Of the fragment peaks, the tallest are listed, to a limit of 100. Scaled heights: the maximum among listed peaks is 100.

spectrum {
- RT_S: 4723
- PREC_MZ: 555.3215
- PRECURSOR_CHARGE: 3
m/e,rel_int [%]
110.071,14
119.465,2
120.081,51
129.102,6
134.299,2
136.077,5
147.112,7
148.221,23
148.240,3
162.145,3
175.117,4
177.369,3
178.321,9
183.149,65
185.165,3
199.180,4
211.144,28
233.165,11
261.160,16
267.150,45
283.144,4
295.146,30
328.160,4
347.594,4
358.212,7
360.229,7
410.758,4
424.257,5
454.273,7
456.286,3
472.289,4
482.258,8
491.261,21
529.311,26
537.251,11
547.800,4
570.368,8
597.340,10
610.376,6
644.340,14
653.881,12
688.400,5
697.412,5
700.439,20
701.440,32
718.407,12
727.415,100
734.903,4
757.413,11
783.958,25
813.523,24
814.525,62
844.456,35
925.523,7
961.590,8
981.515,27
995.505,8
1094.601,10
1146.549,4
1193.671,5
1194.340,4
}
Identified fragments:
immonium H 110.071
immonium F 120.081
y1 175.117
a2 183.149
b2 211.144
int. IF-CO 233.165
int. IF 261.160
b3 358.212
int. FLV 360.229
b7 2+ 410.758
b8 2+ 454.273
y4 472.289
y9-H2O 2+ 482.258
y9 2+ 491.261
y5 529.311
y10 2+ 547.800
b5 570.368
y11 2+ 597.340
y6 644.340
y12 2+ 653.881
y13-H2O 2+ 718.407
y13 2+ 727.415
y14 2+ 783.958
y8 844.456
y9 981.515
y10 1094.601
y11 1193.671
Best match: PIFLVIHSLDGPSLR (near certain, 99%)
Calculated mass: 1662.9457 Da; Precursor mass error: -1.8 ppm

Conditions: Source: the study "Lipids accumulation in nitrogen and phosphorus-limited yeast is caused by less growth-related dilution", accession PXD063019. Organisms in this study: Yarrowia lipolytica and Rhodotorula toruloides. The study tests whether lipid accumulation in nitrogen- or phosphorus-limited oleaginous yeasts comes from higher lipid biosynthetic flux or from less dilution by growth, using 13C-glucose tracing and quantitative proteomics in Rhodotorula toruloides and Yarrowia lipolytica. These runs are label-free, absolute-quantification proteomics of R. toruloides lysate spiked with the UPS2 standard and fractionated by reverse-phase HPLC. Recorded for this sample: strain: IFO0880; material: cells; method: label-free data-dependent acquisition, Orbitrap Fusion Lumos. The digest was prepared with trypsin. Spectra were acquired by HCD fragmentation.